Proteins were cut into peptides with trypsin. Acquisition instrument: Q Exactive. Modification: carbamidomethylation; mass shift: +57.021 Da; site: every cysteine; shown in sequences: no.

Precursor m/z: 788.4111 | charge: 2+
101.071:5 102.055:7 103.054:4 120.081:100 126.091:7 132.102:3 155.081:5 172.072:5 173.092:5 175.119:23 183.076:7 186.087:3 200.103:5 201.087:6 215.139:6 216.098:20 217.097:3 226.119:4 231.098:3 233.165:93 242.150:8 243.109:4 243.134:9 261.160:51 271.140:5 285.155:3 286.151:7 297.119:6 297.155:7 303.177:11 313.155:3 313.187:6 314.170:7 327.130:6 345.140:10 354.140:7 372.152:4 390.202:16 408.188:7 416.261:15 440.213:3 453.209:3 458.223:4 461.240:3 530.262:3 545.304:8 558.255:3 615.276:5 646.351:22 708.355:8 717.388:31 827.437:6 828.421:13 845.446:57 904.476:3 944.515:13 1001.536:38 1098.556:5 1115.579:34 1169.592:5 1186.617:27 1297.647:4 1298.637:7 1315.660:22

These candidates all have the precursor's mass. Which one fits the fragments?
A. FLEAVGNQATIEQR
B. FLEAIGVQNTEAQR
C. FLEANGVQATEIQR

Candidate C. Matched b and y ions: 12 for A, 8 for B and 15 for C.

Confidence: confident
Fragment assignments: 101.071 = immonium Q, 102.055 = immonium E, 120.081 = immonium F, 155.081 = internal AT-H2O, 172.072 = internal NG, 173.092 = internal AT, 175.119 = y1, 183.076 = internal EA-H2O, 186.087 = internal AN, 200.103 = internal QA, 201.087 = internal EA, 215.139 = internal LE-CO, 231.098 = internal TE, 233.165 = a2, 242.150 = internal IQ, 243.109 = internal ANG, 243.134 = internal LE, 261.160 = b2, 271.140 = internal NGV, 285.155 = internal GVQ, 286.151 = y2-NH3, 303.177 = y2, 314.170 = internal LEA, 372.152 = internal EANG, 390.202 = b3, 416.261 = y3, 461.240 = b4, 545.304 = y4, 558.255 = b5-NH3, 615.276 = b6-NH3, 646.351 = y5, 717.388 = y6, 827.437 = y7-H2O, 828.421 = y7-NH3, 845.446 = y7, 944.515 = y8, 1001.536 = y9, 1098.556 = y10-NH3, 1115.579 = y10, 1169.592 = y11-NH3, 1186.617 = y11, 1297.647 = y12-H2O, 1298.637 = y12-NH3, 1315.660 = y12